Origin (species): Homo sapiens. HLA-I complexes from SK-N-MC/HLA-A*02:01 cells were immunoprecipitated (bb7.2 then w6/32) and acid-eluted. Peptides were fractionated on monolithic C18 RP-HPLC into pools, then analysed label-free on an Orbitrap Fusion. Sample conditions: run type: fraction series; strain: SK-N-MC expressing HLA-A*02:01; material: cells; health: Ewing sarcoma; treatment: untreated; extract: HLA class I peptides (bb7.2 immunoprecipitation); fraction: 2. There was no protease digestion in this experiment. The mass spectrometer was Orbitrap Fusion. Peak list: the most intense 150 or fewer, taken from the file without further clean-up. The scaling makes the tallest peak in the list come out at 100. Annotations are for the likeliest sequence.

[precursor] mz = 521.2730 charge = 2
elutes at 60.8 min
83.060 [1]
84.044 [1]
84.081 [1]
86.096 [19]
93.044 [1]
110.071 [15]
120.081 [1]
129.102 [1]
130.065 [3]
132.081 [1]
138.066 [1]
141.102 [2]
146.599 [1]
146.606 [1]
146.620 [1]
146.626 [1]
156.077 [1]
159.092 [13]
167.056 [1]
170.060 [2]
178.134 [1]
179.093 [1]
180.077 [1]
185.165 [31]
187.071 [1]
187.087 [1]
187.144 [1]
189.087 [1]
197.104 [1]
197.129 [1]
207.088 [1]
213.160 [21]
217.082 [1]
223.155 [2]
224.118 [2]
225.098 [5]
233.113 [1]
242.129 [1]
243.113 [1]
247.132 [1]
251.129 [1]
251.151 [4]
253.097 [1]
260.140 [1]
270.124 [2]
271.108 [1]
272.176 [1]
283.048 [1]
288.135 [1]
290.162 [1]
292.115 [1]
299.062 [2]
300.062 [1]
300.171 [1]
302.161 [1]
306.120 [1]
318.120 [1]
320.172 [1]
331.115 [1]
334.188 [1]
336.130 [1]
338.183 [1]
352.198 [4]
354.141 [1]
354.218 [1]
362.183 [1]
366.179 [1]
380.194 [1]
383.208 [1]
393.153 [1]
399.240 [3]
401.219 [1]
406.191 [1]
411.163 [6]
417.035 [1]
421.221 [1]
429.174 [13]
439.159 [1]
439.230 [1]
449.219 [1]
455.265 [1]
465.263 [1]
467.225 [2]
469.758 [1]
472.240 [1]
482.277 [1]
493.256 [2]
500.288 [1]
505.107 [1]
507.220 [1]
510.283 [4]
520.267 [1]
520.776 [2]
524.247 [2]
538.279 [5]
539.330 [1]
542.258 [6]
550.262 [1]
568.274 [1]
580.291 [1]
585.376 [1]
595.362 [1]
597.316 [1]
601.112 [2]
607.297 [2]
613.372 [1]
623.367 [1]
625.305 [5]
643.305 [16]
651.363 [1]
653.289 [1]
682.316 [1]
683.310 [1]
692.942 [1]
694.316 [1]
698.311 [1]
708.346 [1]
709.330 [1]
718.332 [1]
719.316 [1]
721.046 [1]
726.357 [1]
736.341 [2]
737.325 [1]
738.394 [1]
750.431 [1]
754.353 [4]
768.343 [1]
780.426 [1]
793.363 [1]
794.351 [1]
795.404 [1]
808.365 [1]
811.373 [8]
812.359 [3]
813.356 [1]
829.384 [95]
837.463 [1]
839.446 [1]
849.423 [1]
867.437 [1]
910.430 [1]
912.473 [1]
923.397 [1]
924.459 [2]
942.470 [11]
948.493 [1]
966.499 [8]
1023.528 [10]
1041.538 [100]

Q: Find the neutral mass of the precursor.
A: From (m/z − 1.00728) × 2 we get 1040.531 Da.

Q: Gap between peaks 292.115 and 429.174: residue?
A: Here the gap is 137.059, a match for histidine (H) with its residue mass of 137.059.

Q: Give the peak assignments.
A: [(84.04, "imm. E-H2O"), (86.10, "imm. L/I"), (110.07, "imm. H"), (159.09, "imm. W"), (185.17, "a2"), (187.07, "y2-H2O"), (189.09, "int SE-CO"), (197.10, "int HS-CO"), (207.09, "int HS-H2O"), (213.16, "b2"), (217.08, "int SE"), (223.16, "int LH-CO"), (225.10, "int HS"), (251.15, "int LH"), (260.14, "int WT-CO"), (270.12, "int WT-H2O"), (272.18, "int LW-CO"), (288.14, "int WT"), (292.12, "y3"), (300.17, "int LW"), (320.17, "int LHS-H2O"), (334.19, "int TLH-H2O"), (336.13, "int HSE-H2O"), (338.18, "int LHS"), (352.20, "int TLH"), (354.14, "int HSE"), (383.21, "int LWT-H2O"), (399.24, "b3"), (401.22, "int LWT"), (406.19, "y7-H2O++"), (411.16, "y4-H2O"), (429.17, "y4"), (439.23, "int TLHS"), (467.23, "int LHSE"), (482.28, "b4-H2O"), (500.29, "b4"), (524.25, "y5-H2O"), (538.28, "int WTLH"), (542.26, "y5"), (585.38, "a5"), (595.36, "b5-H2O"), (613.37, "b5"), (643.31, "y6"), (750.43, "b6"), (811.37, "y7-H2O"), (829.38, "y7"), (837.46, "b7"), (924.46, "y8-H2O"), (942.47, "y8"), (948.49, "b8-H2O"), (966.50, "b8"), (1041.54, "p")]

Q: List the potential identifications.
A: VLWTLHSEG
Confidence: 0.99

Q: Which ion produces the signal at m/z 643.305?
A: That's y6 at m/z 643.305, in other words the last 6 residues (TLHSEG), charge 1+.

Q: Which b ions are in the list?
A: b2, b3, b4, b5, b6, b7 and b8.

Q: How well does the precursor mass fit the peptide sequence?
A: Computed m/z 521.2718, giving +2.3 ppm error.